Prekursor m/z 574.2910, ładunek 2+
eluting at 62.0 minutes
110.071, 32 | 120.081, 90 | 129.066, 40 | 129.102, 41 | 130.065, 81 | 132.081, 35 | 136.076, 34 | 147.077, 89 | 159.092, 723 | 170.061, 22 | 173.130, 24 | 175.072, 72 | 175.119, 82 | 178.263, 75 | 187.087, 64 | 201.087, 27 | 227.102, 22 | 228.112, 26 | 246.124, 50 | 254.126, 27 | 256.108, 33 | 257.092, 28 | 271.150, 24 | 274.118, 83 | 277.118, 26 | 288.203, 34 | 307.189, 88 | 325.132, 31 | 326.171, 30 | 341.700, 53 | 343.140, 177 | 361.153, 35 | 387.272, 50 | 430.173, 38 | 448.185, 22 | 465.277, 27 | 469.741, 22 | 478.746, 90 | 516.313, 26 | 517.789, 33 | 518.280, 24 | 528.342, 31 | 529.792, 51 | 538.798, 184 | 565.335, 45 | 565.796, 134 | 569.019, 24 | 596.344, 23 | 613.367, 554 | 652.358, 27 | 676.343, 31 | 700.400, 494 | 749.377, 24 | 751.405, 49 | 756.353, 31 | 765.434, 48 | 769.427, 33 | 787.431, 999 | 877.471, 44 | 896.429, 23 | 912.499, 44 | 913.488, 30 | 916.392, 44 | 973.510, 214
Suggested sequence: SSWSSPEVLR (almost certain)
Calculated mass: 1146.5669 Da | Precursor error: +0.4 ppm | From protein: Pericentrin (PCNT, O95613) | Position in protein: 2222-2231 | Organism: Homo sapiens
Peak assignments:
m/z 175.119: y1
m/z 288.203: y2
m/z 387.272: y3
m/z 516.313: y4
m/z 613.367: y5
m/z 307.189: y5 2+
m/z 700.400: y6
m/z 787.431: y7
m/z 973.510: y8
m/z 175.072: b2
m/z 361.153: b3
m/z 448.185: b4
m/z 596.344: y5-NH3
m/z 341.700: y6-H2O 2+
m/z 769.427: y7-H2O
m/z 478.746: y8-NH3 2+
m/z 343.140: b3-H2O
m/z 430.173: b4-H2O
m/z 147.077: a2
m/z 227.102: internal-PE
m/z 246.124: internal-SW-CO
m/z 256.108: internal-SW-H2O
m/z 274.118: internal-SW
m/z 326.171: internal-PEV
m/z 159.092: Imm-W

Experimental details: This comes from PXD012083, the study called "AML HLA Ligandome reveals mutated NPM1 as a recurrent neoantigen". Sample species: Homo sapiens. Sample details: clinical group: acute myeloid leukemia; extract: HLA-bound peptides (immunoprecipitation). The spectra come from peptides that were not subjected to protease digestion. Fragmented using HCD.